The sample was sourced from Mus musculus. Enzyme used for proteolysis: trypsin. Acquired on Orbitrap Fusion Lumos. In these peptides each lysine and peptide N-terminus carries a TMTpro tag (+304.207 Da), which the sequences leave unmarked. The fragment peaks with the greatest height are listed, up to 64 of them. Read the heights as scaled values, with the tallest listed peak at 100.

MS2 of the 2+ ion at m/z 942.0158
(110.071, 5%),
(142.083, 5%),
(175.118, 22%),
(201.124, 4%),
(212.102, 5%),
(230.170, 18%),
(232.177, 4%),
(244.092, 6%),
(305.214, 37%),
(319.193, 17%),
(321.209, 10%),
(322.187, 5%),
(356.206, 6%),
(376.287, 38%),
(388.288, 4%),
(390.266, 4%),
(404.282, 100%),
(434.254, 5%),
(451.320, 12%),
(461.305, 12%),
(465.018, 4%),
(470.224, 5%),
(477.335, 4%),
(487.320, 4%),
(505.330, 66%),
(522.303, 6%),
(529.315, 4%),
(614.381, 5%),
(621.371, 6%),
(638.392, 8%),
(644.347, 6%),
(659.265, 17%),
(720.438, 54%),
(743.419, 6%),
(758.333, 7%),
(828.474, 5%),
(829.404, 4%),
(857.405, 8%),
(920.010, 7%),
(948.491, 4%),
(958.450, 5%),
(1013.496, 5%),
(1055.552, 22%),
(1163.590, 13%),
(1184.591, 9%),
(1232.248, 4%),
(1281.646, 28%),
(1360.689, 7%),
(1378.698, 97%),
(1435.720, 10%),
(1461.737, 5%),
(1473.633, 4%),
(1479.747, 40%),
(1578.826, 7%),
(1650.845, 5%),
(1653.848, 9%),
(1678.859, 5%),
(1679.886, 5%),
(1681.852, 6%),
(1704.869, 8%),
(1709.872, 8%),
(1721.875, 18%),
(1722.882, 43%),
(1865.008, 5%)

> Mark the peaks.
y_1+ 175.118, y_2+ 322.187, y_4+ 522.303, y_5+ 621.371, y_6+ 720.438, y_9+ 1055.552, y_10+ 1184.591, y_11+ 1281.646, y_12+ 1378.698, y_13+ 1479.747, b_1+ 404.282, b_2+ 505.330, b_5+ 828.474, b_8+ 1163.590, y_12-H2O+ 1360.689, y_13-H2O+ 1461.737, b_2-H2O+ 487.320, a_1+ 376.287, a_2+ 477.335, int VT 201.124, int PPEGYD 659.265, whole tag 305.214

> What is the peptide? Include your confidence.
VTPPEGYDVVTVFR, probability 99%

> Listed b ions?
b1, b2, b5 and b8.

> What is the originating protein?
PDZ and LIM domain protein 1 (Pdlim1, O70400), residues 313 to 326.

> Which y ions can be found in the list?
y1, y2, y4, y5, y6, y9, y10, y11, y12 and y13.

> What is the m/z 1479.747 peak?
m/z 1479.747, ion y_13+, the last 13 residues (TPPEGYDVVTVFR), charge 1+.